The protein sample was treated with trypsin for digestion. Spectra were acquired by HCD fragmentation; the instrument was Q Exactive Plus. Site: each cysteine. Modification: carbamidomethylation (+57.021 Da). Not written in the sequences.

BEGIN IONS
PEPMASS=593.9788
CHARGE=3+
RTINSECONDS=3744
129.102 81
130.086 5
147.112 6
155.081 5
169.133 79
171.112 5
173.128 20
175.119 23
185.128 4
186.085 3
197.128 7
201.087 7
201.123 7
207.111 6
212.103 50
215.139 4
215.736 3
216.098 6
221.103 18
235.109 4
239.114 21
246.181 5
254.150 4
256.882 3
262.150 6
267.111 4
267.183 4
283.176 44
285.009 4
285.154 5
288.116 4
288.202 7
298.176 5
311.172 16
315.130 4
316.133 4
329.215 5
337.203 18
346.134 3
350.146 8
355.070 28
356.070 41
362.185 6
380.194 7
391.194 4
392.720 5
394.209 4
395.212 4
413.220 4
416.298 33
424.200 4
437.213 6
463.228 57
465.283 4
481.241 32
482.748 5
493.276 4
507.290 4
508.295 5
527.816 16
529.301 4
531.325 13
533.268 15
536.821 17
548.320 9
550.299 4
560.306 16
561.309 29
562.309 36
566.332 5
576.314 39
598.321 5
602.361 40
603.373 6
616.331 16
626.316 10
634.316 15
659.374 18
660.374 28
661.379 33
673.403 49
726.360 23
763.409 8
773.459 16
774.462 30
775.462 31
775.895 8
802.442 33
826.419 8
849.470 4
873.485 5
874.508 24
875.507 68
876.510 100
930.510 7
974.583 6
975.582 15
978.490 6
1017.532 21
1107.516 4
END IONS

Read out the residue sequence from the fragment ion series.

Neutral precursor mass: 1778.915 Da, from m/z 593.9788 at charge 3+.

Start at 19.018 (water plus a proton) and follow the y series from the C-terminus:
y1 175.119: +156.101 = R
y2 288.202: +113.083 = L/I
y3 416.298: +128.096 = K
y4 531.325: +115.027 = D
y5 602.361: +71.036 = A
y6 673.403: +71.042 = A
y7 802.442: +129.039 = E
y8 930.510: +128.068 = Q
y9 1017.532: +87.022 = S
MH+ exceeds the last y ion by 762.39, corresponding to an unresolved gap

b ions, from the N-terminus, starting at a proton (1.007):
b 329.215: +328.208 = an unresolved gap
b 529.301: +200.086 = tentatively A + E, order unknown
b 616.331: +87.030 = S
b 978.490: +362.159 = an unresolved gap

Given the precursor mass, the b ion at 616.331 and the y ion at 1017.532 break bonds that are 147.07 apart: F

Partial sequence: {328.208}{200.086}SFSQEAADKLR. Read L as L or I.

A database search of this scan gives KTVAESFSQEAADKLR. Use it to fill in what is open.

KTV accounts for the 328.208 gap (calc. 328.211).
AE accounts for the 200.086 gap (calc. 200.080).
Its calculated mass is 1778.916 Da, and the precursor gives 1778.915.

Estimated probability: 99%
Ions assigned:
y1+	175.12
y2+	288.20
b3+	329.22
y6++	337.20
y7-H2O++	392.72
y3+	416.30
b9-NH3++	481.24
b5+	529.30
y4+	531.33
b6-H2O+	598.32
y5+	602.36
b6+	616.33
y11++	626.32
y6+	673.40
y13++	726.36
y14++	775.90
y7+	802.44
y15++	826.42
y8+	930.51
b9+	978.49
y9+	1017.53